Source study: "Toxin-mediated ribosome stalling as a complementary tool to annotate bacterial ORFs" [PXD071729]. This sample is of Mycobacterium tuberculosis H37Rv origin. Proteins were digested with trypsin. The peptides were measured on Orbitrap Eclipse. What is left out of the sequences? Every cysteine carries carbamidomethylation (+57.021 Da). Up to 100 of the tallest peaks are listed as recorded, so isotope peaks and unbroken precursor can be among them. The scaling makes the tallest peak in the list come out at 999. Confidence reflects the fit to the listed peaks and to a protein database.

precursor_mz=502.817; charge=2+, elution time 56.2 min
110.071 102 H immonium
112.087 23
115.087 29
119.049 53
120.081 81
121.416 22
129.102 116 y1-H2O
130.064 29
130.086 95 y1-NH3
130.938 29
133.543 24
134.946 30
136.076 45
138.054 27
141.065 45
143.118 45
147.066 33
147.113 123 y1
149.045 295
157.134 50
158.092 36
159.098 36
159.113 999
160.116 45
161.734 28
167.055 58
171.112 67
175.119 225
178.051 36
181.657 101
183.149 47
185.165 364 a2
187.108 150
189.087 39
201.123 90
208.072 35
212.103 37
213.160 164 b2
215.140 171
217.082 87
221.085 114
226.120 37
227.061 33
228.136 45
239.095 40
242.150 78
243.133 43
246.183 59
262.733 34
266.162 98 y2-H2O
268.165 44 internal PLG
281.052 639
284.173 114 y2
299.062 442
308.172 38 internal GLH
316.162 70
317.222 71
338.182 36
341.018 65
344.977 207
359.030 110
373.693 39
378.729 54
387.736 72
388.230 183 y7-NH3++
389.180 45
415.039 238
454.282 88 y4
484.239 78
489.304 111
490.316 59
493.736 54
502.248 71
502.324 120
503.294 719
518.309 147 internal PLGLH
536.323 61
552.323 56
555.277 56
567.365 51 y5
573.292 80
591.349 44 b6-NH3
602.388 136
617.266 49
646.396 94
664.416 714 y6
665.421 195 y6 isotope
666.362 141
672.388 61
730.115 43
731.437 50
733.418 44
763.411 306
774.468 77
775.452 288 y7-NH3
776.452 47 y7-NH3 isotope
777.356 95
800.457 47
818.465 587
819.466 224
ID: VLQPLGLHK
Probability: 0.99
Molecular formula: C47H81N13O11; Backbone bonds with an ion: 6 of 8; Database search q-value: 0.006; Protein match: L-asparaginase (ansA, P9WPX5); Observed mass: 1003.619 Da; Stretches of unproven order: V1-L2, G6-L7
Likely co-fragmented peptide: SVSELTAAVK (2+), giving b2 187.108, y2 246.183, y3 317.222, y5 489.304, y6 602.388, y7 731.437, y8 818.465